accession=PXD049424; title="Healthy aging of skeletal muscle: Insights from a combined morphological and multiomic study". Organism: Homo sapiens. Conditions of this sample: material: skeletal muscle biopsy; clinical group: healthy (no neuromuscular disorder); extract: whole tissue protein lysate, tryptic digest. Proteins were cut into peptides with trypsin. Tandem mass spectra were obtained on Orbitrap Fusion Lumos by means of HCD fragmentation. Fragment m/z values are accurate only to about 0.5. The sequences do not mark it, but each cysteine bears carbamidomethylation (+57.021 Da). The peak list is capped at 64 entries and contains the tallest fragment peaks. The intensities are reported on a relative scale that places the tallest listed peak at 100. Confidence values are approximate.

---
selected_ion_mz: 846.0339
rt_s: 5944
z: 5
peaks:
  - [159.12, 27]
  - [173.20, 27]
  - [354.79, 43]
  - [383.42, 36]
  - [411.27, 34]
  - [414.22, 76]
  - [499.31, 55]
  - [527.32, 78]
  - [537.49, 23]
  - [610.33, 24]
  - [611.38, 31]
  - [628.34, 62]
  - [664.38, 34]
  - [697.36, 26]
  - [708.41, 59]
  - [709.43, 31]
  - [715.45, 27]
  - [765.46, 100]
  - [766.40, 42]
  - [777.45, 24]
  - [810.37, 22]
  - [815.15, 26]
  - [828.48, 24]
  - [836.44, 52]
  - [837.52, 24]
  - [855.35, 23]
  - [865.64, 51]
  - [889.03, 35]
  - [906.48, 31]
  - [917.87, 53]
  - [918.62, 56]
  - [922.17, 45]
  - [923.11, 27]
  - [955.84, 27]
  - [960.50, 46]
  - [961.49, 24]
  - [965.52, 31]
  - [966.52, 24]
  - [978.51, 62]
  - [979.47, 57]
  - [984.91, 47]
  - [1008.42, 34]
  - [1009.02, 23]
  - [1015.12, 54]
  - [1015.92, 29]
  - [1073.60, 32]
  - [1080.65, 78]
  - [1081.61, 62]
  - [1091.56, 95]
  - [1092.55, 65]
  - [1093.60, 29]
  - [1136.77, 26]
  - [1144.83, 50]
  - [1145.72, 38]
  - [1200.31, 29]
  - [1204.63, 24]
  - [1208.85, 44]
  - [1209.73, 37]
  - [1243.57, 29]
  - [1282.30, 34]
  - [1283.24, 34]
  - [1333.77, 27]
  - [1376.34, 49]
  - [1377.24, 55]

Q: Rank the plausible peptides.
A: KYSVWIGGSILASLSTFQQMWITKQEYDEAGPSIVHR
Posterior probability: 99%
Other contenders: nothing close

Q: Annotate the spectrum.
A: 411.27 is y3 +VHR, 611.38 is y5 +SI, 708.41 is y6 +P, 354.79 is y6^2, 765.46 is y7 +G, 383.42 is y7^2, 836.44 is y8 +A, 965.52 is y9 +E, 1243.57 is y11 +YD, 815.15 is y14^2 +KQE, 865.64 is y15^2 +T, 922.17 is y16^2 +I, 1015.12 is y17^2 +W, 1144.83 is y19^2 +QM, 1208.85 is y20^2 +Q, 1282.30 is y21^2 +F, 855.35 is y21^3, 889.03 is y22^3 +T, 1376.34 is y23^2 +S, 917.87 is y23^3, 955.84 is y24^3 +L, 1008.42 is y26^3 +AS, 664.38 is b5, 777.45 is b6 +I, 978.51 is b9 +GGS, 1091.56 is b10 +I, 1204.63 is b11 +L, 960.50 is b9-H2O, 1073.60 is b10-H2O, 537.49 is b10-H2O^2, 1080.65 is y18^2 or y10, 159.12 is immonium W, 709.43 is y6+i, 766.40 is y7+i, 837.52 is y8+i, 966.52 is y9+i, 1092.55 is b10+i

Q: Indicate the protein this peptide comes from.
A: Actin, alpha skeletal muscle (ACTA1, P68133), residues 338 to 374.

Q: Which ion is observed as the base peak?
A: The signal at m/z 765.46 is annotated y7: the last 7 residues (GPSIVHR), charge 1+.

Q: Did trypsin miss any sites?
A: 2 in total, after K1 and K24.